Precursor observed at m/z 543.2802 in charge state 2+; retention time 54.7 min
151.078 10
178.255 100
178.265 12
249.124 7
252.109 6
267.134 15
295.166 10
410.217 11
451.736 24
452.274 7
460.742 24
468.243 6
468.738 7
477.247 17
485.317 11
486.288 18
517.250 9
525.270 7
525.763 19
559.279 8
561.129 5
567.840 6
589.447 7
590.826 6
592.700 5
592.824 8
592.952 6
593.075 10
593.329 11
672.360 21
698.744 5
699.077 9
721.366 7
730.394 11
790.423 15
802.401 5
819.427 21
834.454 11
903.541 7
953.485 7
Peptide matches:
1. NHLGHIFTF	0.99
PTMs: none
Molecular formula: C52H72N14O12
Share of listed intensity explained: 31%
Organism: Homo sapiens
Observed mass: 1084.546 Da
Order not fixed by the main ion series: N1-H2, G4-H5
Peak identities:
ion	m/z
y2-H2O	249.124
b2	252.109
y2	267.134
b7 2+	410.217
b8-H2O 2+	451.736
b8 2+	460.742
b5	559.279
b6	672.360
y6	721.366
b7-NH3	802.401
b7	819.427
y7	834.454

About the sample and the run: Derived from Homo sapiens. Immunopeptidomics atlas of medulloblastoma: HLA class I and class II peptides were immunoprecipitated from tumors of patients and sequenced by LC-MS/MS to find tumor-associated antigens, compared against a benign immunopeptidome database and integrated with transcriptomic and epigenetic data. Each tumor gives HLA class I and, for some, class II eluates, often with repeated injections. Digestion protocol: none (no protease). How were the spectra acquired? On Orbitrap Fusion Lumos, using CID.